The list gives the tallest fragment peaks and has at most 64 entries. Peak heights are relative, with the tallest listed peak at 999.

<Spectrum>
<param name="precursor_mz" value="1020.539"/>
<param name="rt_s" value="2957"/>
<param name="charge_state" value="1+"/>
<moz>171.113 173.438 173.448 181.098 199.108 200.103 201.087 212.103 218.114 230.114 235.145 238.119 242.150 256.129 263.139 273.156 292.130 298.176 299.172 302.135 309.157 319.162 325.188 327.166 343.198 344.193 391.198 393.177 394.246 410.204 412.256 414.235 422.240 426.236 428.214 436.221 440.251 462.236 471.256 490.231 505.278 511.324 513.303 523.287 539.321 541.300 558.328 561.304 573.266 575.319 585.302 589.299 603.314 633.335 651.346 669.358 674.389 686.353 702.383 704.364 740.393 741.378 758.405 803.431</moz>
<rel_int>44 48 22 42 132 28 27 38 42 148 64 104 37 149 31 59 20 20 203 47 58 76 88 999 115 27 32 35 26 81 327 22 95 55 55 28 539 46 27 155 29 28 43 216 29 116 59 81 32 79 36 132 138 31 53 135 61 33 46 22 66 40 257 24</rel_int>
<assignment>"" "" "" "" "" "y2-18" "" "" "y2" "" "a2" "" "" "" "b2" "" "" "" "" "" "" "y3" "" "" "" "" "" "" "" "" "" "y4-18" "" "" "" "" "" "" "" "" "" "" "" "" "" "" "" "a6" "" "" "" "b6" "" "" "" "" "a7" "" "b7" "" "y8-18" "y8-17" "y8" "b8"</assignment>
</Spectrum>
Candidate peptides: {"YVPTGAITQA": "strong"}
PTMs: none | Calculated monoisotopic mass: 1019.5288 Da | Cleavages seen: 4 of 9 | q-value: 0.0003 | Protein match: Mucin-16 (MUC16, Q8WXI7) | Residues: 5510-5519 | Protein's organism: Homo sapiens

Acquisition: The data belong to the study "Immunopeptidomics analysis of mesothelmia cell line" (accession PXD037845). The material is from Homo sapiens. No protease digestion was performed before the peptides were measured. Acquisition instrument: Orbitrap Fusion.